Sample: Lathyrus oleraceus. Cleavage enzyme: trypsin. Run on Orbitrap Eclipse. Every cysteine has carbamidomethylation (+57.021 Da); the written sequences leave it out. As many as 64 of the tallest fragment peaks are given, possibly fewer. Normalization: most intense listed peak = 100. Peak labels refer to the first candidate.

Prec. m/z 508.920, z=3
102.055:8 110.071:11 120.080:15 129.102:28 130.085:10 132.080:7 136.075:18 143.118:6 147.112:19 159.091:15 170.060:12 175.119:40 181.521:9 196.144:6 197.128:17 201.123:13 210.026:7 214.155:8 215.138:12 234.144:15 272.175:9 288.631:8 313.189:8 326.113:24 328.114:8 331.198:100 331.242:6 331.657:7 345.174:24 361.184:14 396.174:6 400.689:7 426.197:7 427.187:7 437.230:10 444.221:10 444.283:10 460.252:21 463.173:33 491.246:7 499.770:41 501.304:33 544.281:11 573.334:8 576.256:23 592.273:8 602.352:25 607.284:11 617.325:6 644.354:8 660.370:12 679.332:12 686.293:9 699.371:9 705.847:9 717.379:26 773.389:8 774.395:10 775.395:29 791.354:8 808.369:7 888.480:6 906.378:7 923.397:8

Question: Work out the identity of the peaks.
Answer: {"y1+ +K": 147.112, "y2+ +S": 234.144, "y3+ +P": 331.198, "y4+ +L": 444.283, "y5+ +G": 501.304, "y6+ +T": 602.352, "y7+ +D": 717.379, "b3+ +WIH": 437.230, "b6+ +ANG": 679.332, "b7+ +E": 808.369, "b8+ +D": 923.397, "y1-H2O+": 129.102, "y1-NH3+": 130.085, "y3-H2O+": 313.189, "y7-H2O+": 699.371, "b6-NH3++": 331.657, "b7-NH3+": 791.354, "b7-NH3++": 396.174, "b8-NH3+": 906.378, "a2+": 272.175, "E immonium": 102.055, "H immonium": 110.071, "W immonium": 159.091}

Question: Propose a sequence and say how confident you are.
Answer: WIHANGEDTGLPSK
Confidence in the match: high

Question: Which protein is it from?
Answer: Methyltransferase domain-containing protein (KIW84_073689, A0A9D4VQQ2, Pisum sativum), residues 254 to 267.